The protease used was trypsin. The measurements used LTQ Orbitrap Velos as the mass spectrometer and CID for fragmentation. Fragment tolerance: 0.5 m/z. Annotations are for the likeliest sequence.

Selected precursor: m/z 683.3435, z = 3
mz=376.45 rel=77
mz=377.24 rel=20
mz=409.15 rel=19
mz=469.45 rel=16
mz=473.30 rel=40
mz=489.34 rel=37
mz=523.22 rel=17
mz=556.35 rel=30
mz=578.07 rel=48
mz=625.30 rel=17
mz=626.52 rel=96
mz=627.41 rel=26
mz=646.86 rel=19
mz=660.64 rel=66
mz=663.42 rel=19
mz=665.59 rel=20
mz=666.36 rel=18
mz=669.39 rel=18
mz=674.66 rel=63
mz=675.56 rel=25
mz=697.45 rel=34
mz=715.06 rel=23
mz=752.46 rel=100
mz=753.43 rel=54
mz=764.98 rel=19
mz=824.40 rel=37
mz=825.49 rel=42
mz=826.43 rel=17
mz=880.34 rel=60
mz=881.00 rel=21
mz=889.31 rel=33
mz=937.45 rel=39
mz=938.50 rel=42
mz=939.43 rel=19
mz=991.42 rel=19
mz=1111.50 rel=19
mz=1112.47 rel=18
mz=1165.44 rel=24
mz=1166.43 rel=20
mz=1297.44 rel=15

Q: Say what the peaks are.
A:
  752.46 y6+
  753.43 y6+ M+1
  937.45 b6+ or b13++
  824.40 b5+
  697.45 b9++
  889.31 b12++
  556.35 y4+ or y8++
  1165.44 b7+
  1166.43 b7+ M+1
  409.15 y3+
  1111.50 y8+
  469.45 b6++

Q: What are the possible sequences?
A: (+229.16)-QGFDFLC(+125.05)MPVFHPR
Chance of being right: 0.99

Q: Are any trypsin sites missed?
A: No site was missed.

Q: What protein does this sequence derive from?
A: Protein arginine N-methyltransferase 5 (Prmt5, Q8CIG8), residues 36 to 49.

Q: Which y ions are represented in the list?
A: y3, y6 and y8.